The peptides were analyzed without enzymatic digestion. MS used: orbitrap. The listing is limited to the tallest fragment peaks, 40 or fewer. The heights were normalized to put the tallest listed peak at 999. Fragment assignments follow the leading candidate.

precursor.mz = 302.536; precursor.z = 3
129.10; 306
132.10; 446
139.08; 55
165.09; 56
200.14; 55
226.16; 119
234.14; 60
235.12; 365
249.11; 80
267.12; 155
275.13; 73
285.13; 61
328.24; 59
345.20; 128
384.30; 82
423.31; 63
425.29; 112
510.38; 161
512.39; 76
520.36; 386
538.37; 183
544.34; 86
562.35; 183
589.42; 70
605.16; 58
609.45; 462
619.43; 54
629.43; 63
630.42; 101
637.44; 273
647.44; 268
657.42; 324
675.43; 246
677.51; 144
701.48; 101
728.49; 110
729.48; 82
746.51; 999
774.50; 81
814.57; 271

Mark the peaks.
132.10 [y1], 235.12 [b2], 328.24 [internal-KAK], 345.20 [b3-H2O], 425.29 [internal-PKAK], 538.37 [internal-PKAKL], 544.34 [b5-H2O], 562.35 [b5], 637.44 [internal-PKAKLV], 647.44 [a6], 657.42 [b6-H2O], 675.43 [b6], 746.51 [a7], 774.50 [b7]

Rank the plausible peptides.
HPKAKLVL (prob. 0.98)

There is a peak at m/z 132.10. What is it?
m/z 132.10 is y1: the last residue (L), charge 1+.

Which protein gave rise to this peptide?
Ornithine decarboxylase (ODC1, P11926), residues 146 to 153.

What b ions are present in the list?
b2, b5, b6 and b7.